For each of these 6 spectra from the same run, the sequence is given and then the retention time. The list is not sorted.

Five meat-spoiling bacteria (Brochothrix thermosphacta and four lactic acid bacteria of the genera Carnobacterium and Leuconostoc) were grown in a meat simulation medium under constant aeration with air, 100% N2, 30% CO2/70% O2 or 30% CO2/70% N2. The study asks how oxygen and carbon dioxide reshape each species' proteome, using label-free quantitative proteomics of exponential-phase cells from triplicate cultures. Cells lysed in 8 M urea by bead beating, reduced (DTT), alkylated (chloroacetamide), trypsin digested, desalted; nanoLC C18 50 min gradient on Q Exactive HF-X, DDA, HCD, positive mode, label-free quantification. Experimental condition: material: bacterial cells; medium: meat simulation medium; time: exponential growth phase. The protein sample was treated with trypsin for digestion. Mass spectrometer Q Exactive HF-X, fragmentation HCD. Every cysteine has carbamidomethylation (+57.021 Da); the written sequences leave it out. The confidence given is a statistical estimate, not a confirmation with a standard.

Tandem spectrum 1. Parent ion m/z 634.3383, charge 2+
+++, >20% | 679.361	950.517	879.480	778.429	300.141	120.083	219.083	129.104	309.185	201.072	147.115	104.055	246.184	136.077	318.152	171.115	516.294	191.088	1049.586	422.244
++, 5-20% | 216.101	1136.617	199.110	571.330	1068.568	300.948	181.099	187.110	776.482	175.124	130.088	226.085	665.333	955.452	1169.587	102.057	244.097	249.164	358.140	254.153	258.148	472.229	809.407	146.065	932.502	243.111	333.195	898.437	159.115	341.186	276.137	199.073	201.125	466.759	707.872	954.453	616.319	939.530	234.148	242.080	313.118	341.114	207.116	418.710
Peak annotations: 516.294 -> y4+, 679.361 -> y5+, 778.429 -> y6+, 879.480 -> y7+, 950.517 -> y8+, 1049.586 -> y9+, 1136.617 -> y10+, 219.083 -> b2+, 318.152 -> b3+, 932.502 -> y8-H2O+, 466.759 -> y8-H2O++, 201.072 -> b2-H2O+, 300.141 -> b3-H2O+, 472.229 -> b5-H2O+, 191.088 -> a2+, 159.115 -> int(SV-CO), 171.115 -> int(VA), 187.110 -> int(SV), 201.125 -> int(TV), 258.148 -> int(SVA), 104.055 -> Imm-M, 136.077 -> Imm-Y
What it could be:
1. MSVATVYNNLR, probability 0.99
Elution time: 47.9 minutes

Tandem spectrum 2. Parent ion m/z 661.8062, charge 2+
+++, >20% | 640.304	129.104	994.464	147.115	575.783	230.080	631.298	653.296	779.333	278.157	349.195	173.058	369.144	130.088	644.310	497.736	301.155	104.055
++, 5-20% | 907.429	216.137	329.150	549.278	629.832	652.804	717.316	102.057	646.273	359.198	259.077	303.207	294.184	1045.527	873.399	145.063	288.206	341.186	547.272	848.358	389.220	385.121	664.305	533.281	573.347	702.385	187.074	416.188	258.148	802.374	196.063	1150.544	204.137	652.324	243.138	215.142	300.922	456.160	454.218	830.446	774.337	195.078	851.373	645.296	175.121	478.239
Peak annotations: 147.115 -> y1+, 278.157 -> y2+, 349.195 -> y3+, 478.239 -> y4+, 549.278 -> y5+, 664.305 -> y6+, 779.333 -> y7+, 907.429 -> y8+, 454.218 -> y8++, 994.464 -> y9+, 497.736 -> y9++, 547.272 -> y10++, 575.783 -> y11++, 173.058 -> b1+, 230.080 -> b2+, 329.150 -> b3+, 774.337 -> b7+, 129.104 -> y1-H2O+, 130.088 -> y1-NH3+, 145.063 -> a1+, 301.155 -> a3+, 652.804 -> prec-H2O++, 653.296 -> prec-NH3++, 187.074 -> int(DA), 216.137 -> int(SK), 102.057 -> Imm-E, 104.055 -> Imm-M
What it could be:
1. [Carbamyl]-EGVSKDDAEAMK, probability 0.90
Elution time: 29.6 minutes

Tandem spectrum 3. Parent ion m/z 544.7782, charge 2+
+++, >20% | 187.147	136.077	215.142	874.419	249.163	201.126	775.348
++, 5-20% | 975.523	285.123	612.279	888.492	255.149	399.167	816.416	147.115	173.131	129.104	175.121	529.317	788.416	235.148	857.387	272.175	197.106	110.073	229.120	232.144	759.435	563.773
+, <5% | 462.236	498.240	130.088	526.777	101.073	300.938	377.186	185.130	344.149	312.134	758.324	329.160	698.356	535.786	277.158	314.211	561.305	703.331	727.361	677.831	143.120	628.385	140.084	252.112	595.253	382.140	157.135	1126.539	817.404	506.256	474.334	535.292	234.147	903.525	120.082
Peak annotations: 285.123 -> y2+, 399.167 -> y3+, 498.240 -> y4+, 612.279 -> y5+, 775.348 -> y6+, 874.419 -> y7+, 215.142 -> b2+, 314.211 -> b3+, 382.140 -> y3-NH3+, 595.253 -> y5-NH3+, 758.324 -> y6-NH3+, 857.387 -> y7-NH3+, 187.147 -> a2+, 252.112 -> int(NH), 377.186 -> int(VYN), 110.073 -> Imm-H, 136.077 -> Imm-Y
What it could be:
1. TIVYNVNHE, probability 0.99
Elution time: 34.7 minutes

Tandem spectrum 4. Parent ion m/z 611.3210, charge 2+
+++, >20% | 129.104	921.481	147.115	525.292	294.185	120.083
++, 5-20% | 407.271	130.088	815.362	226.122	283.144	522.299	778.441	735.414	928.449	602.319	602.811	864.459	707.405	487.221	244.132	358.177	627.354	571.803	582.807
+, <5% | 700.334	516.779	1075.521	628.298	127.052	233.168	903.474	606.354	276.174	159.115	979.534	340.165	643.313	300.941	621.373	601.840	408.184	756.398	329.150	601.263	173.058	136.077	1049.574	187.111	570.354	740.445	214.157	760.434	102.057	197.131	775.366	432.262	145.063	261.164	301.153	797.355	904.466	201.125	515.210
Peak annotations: 147.115 -> y1+, 294.185 -> y2+, 407.271 -> y3+, 522.299 -> y4+, 621.373 -> y5+, 735.414 -> y6+, 864.459 -> y7+, 921.481 -> y8+, 1049.574 -> y9+, 525.292 -> y9++, 582.807 -> y10++, 173.058 -> b2+, 301.153 -> b3+, 358.177 -> b4+, 487.221 -> b5+, 601.263 -> b6+, 700.334 -> b7+, 815.362 -> b8+, 408.184 -> b8++, 928.449 -> b9+, 1075.521 -> b10+, 129.104 -> y1-H2O+, 130.088 -> y1-NH3+, 276.174 -> y2-H2O+, 903.474 -> y8-H2O+, 516.779 -> y9-NH3++, 283.144 -> b3-H2O+, 340.165 -> b4-H2O+, 797.355 -> b8-H2O+, 145.063 -> a2+, 233.168 -> int(LF-CO), 244.132 -> int(DK), 261.164 -> int(LF), 329.150 -> int(NVD), 102.057 -> Imm-E, 120.083 -> Imm-F
What it could be:
1. GDKGENVDLFK, probability 0.99
Elution time: 53.5 minutes

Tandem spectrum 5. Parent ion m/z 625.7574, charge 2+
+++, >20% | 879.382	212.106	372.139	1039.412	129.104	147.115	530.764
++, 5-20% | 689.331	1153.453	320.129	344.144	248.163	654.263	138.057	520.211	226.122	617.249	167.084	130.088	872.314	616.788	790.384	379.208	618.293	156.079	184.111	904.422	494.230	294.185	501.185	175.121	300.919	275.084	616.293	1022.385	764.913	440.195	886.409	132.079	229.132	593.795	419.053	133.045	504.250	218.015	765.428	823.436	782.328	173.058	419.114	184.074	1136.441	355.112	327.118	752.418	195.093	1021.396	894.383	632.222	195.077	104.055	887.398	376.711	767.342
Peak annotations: 147.115 -> y1+, 248.163 -> y2+, 379.208 -> y3+, 494.230 -> y4+, 654.263 -> y5+, 782.328 -> y6+, 879.382 -> y7+, 440.195 -> y7++, 1039.412 -> y8+, 520.211 -> y8++, 1153.453 -> y9+, 212.106 -> b2+, 372.139 -> b3+, 872.314 -> b7+, 129.104 -> y1-H2O+, 130.088 -> y1-NH3+, 1021.396 -> y8-H2O+, 1022.385 -> y8-NH3+, 1136.441 -> y9-NH3+, 195.077 -> b2-NH3+, 355.112 -> b3-NH3+, 184.111 -> a2+, 344.144 -> a3+, 617.249 -> prec-NH3++, 226.122 -> int(PQ), 275.084 -> int(NC), 501.185 -> int(PQCD), 632.222 -> int(PQCDM), 104.055 -> Imm-M, 133.045 -> Imm-C(cam)
What it could be:
1. PNCPQCDMTK, probability 0.99
Elution time: 25.2 minutes

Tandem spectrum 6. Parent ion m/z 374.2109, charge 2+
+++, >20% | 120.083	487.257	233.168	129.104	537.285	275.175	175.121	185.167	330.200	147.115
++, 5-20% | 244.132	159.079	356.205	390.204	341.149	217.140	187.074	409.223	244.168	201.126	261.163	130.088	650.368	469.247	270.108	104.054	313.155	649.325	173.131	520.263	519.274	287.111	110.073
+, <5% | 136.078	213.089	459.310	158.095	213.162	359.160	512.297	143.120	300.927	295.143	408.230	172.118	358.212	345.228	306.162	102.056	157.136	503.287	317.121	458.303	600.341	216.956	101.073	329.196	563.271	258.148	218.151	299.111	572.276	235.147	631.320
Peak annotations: 147.115 -> y1+, 218.151 -> y2+, 275.175 -> y3+, 390.204 -> y4+, 487.257 -> y5+, 244.132 -> y5++, 600.341 -> y6+, 261.163 -> b2+, 129.104 -> y1-H2O+, 130.088 -> y1-NH3+, 201.126 -> y2-NH3+, 258.148 -> y3-NH3+, 469.247 -> y5-H2O+, 233.168 -> a2+, 213.089 -> int(PD), 341.149 -> int(PDGA), 120.083 -> Imm-F
What it could be:
1. FLPDGAK, probability 0.99
Elution time: 31.7 minutes